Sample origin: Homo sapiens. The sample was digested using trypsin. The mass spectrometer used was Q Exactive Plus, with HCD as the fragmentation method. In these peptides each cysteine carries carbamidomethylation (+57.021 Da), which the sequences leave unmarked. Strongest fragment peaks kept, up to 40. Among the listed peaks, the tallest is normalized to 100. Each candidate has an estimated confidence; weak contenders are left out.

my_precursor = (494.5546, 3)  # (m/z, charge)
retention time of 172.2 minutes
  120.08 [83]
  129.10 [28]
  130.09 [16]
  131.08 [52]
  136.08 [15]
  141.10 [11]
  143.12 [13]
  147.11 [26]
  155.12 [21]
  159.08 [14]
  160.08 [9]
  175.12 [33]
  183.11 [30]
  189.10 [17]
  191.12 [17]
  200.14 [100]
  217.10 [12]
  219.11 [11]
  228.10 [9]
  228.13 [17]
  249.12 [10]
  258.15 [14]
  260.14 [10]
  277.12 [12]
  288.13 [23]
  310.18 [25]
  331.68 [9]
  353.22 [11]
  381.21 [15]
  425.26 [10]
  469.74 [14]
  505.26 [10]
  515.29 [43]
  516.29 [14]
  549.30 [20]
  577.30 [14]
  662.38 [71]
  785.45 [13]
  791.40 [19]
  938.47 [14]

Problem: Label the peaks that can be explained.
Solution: 175.12: y1+ +R, 515.29: y4+ +PKD, 258.15: y4++, 331.68: y5++ +F, 791.40: y6+ +E, 938.47: y7+ +F, 469.74: y7++, 505.26: y8++ +A, 159.08: b2+ +SA, 228.10: b3-H3PO4+, 131.08: a2+, 120.08: imm. F

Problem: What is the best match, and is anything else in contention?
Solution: SAS[Phospho]FAFEFPKDR (fairly high, 90%); alternatively S[Phospho]ASFAFEFPKDR (very low, 10%)
These differ only in where the modification sits.

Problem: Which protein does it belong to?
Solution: Inactive tyrosine-protein kinase PRAG1 (PRAG1, Q86YV5), residues 694 to 705.

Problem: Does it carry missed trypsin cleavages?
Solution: The count is 1, after K10.

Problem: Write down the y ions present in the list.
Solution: y1, y4, y5, y6, y7 and y8.